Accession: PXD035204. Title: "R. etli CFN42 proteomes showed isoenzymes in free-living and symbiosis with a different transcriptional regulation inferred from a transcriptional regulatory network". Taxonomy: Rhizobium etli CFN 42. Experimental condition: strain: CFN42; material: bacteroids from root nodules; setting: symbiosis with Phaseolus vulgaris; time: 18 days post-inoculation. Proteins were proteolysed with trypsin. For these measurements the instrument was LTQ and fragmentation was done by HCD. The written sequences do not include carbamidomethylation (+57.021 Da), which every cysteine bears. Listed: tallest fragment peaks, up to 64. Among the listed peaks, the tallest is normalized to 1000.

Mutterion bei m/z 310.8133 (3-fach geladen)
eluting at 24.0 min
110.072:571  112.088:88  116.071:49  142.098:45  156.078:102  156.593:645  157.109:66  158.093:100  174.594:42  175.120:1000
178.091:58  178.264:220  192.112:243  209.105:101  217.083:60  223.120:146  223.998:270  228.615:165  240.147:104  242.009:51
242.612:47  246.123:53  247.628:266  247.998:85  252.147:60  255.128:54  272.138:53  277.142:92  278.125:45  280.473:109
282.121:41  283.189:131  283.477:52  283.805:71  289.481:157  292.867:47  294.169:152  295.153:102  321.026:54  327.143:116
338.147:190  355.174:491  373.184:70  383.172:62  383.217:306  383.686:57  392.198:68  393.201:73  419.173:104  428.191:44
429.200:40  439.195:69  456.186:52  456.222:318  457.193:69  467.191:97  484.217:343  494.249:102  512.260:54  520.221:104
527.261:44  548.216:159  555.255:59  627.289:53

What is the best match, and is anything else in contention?
M[+15.9949]RDEAHR
P(correct): 0.99
Alternative assignments: -

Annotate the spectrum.
| m/z | ion |
|---|---|
| 110.072 | imm. H |
| 112.088 | imm. R-NH3 |
| 156.593 | y2++ |
| 157.109 | y1-H2O+ |
| 158.093 | y1-NH3+ |
| 175.120 | y1+ |
| 192.112 | y3++ |
| 209.105 | AH internal |
| 240.147 | b2-CH4SO+ |
| 247.628 | y4-H2O++ |
| 272.138 | RD internal |
| 289.481 | precursor-CH4SO+++ |
| 294.169 | y2-H2O+ |
| 295.153 | y2-NH3+ |
| 338.147 | EAH internal |
| 355.174 | b3-CH4SO+ |
| 383.217 | y3+ |
| 383.686 | y6-NH3++ |
| 392.198 | y6++ |
| 419.173 | b3+ |
| 484.217 | b4-CH4SO+ |
| 494.249 | y4-H2O+ |
| 512.260 | y4+ |
| 520.221 | a4+ |
| 548.216 | b4+ |
| 555.255 | b5-CH4SO+ |
| 627.289 | y5+ |

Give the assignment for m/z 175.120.
m/z 175.120: y1+, the last residue (R), charge 1+.